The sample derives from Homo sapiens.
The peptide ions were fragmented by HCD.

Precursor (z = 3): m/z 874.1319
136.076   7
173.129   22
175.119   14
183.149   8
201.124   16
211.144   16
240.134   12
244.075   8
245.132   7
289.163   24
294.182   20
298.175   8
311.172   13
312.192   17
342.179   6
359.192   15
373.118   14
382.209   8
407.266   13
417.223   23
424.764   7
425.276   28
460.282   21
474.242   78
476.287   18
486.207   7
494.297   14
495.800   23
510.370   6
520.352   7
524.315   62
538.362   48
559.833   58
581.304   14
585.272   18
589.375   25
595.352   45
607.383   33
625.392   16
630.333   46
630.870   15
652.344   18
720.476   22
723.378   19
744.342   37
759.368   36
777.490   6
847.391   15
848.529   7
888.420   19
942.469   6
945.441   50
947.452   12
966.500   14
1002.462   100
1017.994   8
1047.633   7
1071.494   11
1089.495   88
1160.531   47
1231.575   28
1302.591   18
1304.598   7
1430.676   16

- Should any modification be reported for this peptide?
  No, none.

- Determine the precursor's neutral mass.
  Subtract 1.00728 from the m/z and multiply the result by 3: 2619.374 Da.

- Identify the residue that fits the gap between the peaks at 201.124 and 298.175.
  The interval measures 97.051 and matches proline (P), residue mass 97.053.

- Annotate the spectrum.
  175.119 [y1]; 289.163 [y3]; 417.223 [y5]; 474.242 [y6]; 630.333 [y8]; 759.368 [y9]; 888.420 [y10]; 945.441 [y11]; 1002.462 [y12]; 1089.495 [y13]; 1160.531 [y14]; 1231.575 [y15]; 1430.676 [y18]; 201.124 [b2]; 298.175 [b3]; 625.392 [b6]; 1071.494 [y13-18]; 494.297 [b5-18]; 607.383 [b6-18]; 173.129 [a2]; 183.149 [int. IP-28]; 211.144 [int. IP]; 240.134 [int. PAA]; 294.182 [int. PLT-18]; 311.172 [int. PAAA]; 312.192 [int. PLT]; 382.209 [int. PAAAA]; 425.276 [int. IPLT]; 538.362 [int. PLTLL]

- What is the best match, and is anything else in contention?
  SIPLTLLPAAAAAGAAAASGGEEGVGGAGGR, near certain

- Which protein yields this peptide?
  Exocyst complex component 8 (EXOC8, Q8IYI6), residues 100 to 130.

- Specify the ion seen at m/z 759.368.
  For m/z 759.368, the assignment is y9: the last 9 residues (EGVGGAGGR), charge 1+.

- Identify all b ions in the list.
  b2, b3 and b6.